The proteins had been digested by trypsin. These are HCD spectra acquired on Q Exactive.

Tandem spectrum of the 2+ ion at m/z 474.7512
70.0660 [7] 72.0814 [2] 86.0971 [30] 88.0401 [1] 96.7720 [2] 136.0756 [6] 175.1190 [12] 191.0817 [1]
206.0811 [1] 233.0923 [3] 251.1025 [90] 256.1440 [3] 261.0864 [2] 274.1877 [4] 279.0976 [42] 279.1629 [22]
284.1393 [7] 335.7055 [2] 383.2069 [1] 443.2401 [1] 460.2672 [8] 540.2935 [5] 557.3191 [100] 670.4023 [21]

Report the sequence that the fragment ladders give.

The precursor ion at m/z 474.7512 carries charge 2+, so its neutral mass is 947.488 Da.

Reading the y ions from the C-terminus, with water plus a proton (19.018) as the start:
y1 175.1190: +156.1012 = R
y2 274.1877: +99.0687 = V
y3 460.2672: +186.0795 = W
y4 557.3191: +97.0519 = P
y5 670.4023: +113.0832 = L/I
Taking the last y ion from MH+ leaves 278.09 = a gap that may be D + Y, or F + M, or M + M(+15.99) (this step gives no order)

Combined: [278.09 Da]LPWVR. These steps give only the mass of each gap. Each L may be isoleucine.

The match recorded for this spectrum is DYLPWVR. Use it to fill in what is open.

278.09 Da is DY, whose residues add up to 278.090.
The whole peptide comes to 947.487 Da, against 947.488 measured.

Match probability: 99%
Peak annotations: Imm-P 70.0660 | Imm-V 72.0814 | Imm-L/I 86.0971 | a1+ 88.0401 | Imm-Y 136.0756 | y1+ 175.1190 | a2+ 251.1025 | internal PW-CO 256.1440 | b2-H2O+ 261.0864 | y2+ 274.1877 | b2+ 279.0976 | y4++ 279.1629 | internal PW 284.1393 | y5++ 335.7055 | internal PWV 383.2069 | y3-NH3+ 443.2401 | y3+ 460.2672 | y4-NH3+ 540.2935 | y4+ 557.3191 | y5+ 670.4023